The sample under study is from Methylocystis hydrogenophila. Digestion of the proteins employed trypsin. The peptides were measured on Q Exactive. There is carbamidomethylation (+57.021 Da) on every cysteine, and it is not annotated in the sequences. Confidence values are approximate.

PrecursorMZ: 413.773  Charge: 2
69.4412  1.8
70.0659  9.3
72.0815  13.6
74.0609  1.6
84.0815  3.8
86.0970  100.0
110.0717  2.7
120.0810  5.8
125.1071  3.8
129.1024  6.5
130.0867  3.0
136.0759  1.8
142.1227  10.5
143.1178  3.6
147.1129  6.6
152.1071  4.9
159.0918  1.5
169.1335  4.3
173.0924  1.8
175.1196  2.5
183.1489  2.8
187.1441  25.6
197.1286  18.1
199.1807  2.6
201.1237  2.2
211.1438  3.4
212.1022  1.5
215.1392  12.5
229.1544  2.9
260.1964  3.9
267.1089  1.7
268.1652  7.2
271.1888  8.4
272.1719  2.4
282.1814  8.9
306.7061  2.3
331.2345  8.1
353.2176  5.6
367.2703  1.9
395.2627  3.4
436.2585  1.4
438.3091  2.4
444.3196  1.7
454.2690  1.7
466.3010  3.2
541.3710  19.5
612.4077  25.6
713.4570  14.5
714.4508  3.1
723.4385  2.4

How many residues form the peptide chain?
8 residues in total.

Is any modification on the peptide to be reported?
No.

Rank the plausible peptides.
LTAPIALK (0.99)

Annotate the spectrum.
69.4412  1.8 [?]
70.0659  9.3 [imm(P)]
72.0815  13.6 [?]
74.0609  1.6 [imm(T)]
84.0815  3.8 [imm(K-NH3)]
86.0970  100.0 [imm(L/I)]
110.0717  2.7 [?]
120.0810  5.8 [?]
125.1071  3.8 [?]
129.1024  6.5 [y1-H2O]
130.0867  3.0 [y1-NH3]
136.0759  1.8 [?]
142.1227  10.5 [?]
143.1178  3.6 [?]
147.1129  6.6 [y1]
152.1071  4.9 [?]
159.0918  1.5 [?]
169.1335  4.3 [?]
173.0924  1.8 [int. TA]
175.1196  2.5 [?]
183.1489  2.8 [int. PI-CO]
187.1441  25.6 [a2]
197.1286  18.1 [b2-H2O]
199.1807  2.6 [?]
201.1237  2.2 [?]
211.1438  3.4 [int. PI]
212.1022  1.5 [?]
215.1392  12.5 [b2]
229.1544  2.9 [?]
260.1964  3.9 [y2]
267.1089  1.7 [?]
268.1652  7.2 [b3-H2O]
271.1888  8.4 [y5(2+)]
272.1719  2.4 [?]
282.1814  8.9 [int. API]
306.7061  2.3 [y6(2+)]
331.2345  8.1 [y3]
353.2176  5.6 [int. APIA]
367.2703  1.9 [?]
395.2627  3.4 [int. PIAL]
436.2585  1.4 [?]
438.3091  2.4 [?]
444.3196  1.7 [y4]
454.2690  1.7 [?]
466.3010  3.2 [?]
541.3710  19.5 [y5]
612.4077  25.6 [y6]
713.4570  14.5 [y7]
714.4508  3.1 [?]
723.4385  2.4 [?]